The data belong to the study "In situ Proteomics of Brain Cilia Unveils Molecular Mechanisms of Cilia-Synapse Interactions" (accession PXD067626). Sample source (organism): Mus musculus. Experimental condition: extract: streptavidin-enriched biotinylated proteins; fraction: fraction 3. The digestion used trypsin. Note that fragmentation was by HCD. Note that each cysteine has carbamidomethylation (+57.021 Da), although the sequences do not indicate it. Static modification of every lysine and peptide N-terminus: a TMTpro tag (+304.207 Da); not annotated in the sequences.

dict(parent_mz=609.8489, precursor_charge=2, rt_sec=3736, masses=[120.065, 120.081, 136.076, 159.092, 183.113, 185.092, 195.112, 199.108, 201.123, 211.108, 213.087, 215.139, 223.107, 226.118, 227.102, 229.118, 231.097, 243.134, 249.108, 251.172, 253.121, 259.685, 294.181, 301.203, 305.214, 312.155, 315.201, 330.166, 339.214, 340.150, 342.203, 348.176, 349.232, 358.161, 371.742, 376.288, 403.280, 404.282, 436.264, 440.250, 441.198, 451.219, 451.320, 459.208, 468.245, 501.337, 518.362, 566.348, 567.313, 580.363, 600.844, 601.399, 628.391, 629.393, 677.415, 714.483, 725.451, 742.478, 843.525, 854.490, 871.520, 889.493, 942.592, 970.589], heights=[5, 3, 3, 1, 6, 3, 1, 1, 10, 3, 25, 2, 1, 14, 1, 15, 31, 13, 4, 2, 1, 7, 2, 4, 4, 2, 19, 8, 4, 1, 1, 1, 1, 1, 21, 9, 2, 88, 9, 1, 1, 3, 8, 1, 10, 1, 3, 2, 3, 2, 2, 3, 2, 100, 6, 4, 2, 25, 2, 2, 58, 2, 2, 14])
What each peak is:
ion	m/z
y1	120.07
y2	249.11
y3	348.18
b1	404.28
b2	501.34
b3	629.39
b4	742.48
b5	871.52
b6	970.59
y2-H2O	231.10
y3-H2O	330.17
y4-H2O	459.21
b4-NH3	725.45
b5-NH3	854.49
a1	376.29
a3	601.40
a4	714.48
a5	843.53
a6	942.59
precursor-H2O 2+	600.84
int EV-CO	201.12
int EV-H2O	211.11
int IE-CO	215.14
int PQ	226.12
int EV	229.12
int IE	243.13
int EVE-H2O	340.15
int IEV	342.20
int EVE	358.16
int PQIE	468.25
int PQIEV	567.31
cleaved tag	305.21
ID: VPQIEVET (almost certain, 99%)
Modifications: only the fixed ones
Molecular formula: C48[13C]7H92N10[15N]2O18
Precursor error: +0.4 ppm
Bonds covered: 7 of 7
From protein: Cytoplasmic dynein 1 heavy chain 1 (Dync1h1, Q9JHU4)
Neutral mass: 1217.683 Da
Cleavage: one end was not made by the enzyme
Order not fixed by the main ion series: none